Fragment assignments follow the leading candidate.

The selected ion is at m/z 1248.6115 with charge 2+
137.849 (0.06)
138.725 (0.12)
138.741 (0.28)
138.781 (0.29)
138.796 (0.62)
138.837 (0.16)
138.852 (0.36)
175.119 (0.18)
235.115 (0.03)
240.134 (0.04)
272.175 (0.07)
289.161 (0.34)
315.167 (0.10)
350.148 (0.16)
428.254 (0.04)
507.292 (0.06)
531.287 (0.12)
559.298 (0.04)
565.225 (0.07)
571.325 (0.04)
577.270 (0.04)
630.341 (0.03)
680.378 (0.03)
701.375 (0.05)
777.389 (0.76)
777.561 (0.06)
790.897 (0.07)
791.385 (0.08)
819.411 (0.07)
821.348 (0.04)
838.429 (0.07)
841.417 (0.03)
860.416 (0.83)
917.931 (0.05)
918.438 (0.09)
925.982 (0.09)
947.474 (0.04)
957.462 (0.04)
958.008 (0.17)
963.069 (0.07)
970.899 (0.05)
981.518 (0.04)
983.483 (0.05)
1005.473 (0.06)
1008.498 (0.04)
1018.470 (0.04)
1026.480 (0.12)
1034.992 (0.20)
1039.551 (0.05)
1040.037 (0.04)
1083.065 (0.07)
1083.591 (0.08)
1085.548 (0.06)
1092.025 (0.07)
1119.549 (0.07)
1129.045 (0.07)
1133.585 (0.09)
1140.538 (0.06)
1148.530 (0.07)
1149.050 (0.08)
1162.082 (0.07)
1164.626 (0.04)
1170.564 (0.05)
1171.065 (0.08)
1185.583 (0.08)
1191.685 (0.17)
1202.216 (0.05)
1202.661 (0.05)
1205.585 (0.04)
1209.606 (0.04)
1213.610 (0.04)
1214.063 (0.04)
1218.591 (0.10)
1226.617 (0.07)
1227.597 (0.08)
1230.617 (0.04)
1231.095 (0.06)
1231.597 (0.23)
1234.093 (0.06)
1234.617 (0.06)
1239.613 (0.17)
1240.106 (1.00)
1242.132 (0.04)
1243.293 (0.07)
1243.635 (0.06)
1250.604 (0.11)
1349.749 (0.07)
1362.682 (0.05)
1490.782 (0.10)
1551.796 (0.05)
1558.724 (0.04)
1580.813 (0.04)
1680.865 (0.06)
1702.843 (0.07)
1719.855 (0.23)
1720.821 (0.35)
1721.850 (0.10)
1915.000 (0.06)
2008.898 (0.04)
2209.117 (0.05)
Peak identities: {"y1": 175.119, "y2": 289.161, "b3": 315.167, "int PHD": 350.148, "b4": 428.254, "b5-18": 507.292, "y4": 531.287, "b7": 777.389, "y6": 791.385, "y14^2+": 860.416, "y15^2+": 917.931, "y15^2+ iso1": 918.438, "y7": 947.474, "b17^2+": 983.483, "y17-17^2+": 1026.480, "y17^2+": 1034.992, "b10": 1119.549, "y19^2+": 1148.530, "y10-18": 1230.617, "b11-17": 1231.597, "precursor-18^2+": 1239.613, "precursor-17^2+": 1240.106, "y14": 1719.855}
Suggested sequence: SLNLPHDWGVEGPFRMEIENR, probability 99%
Chemical formula: C110H166N32O33S; Precursor mass error: +2.8 ppm; Intensity explained: 44%; Backbone bonds with an ion: 11 of 20; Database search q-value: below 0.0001; Protein: Glycoside hydrolase family 2 sugar binding (Amuc_0290, B2UMS6); Species: Akkermansia muciniphila

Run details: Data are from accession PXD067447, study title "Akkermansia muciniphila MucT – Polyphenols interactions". Sampled organism(s): Akkermansia muciniphila ATCC BAA-835. Recorded for this sample: strain: MucT (ATCC BAA-835); material: cells; medium: basal medium; treatment: vehicle control; time: 12 h. Enzymatic digestion was performed using trypsin. The instrument in this experiment was Orbitrap Exploris 480; ions were fragmented by HCD.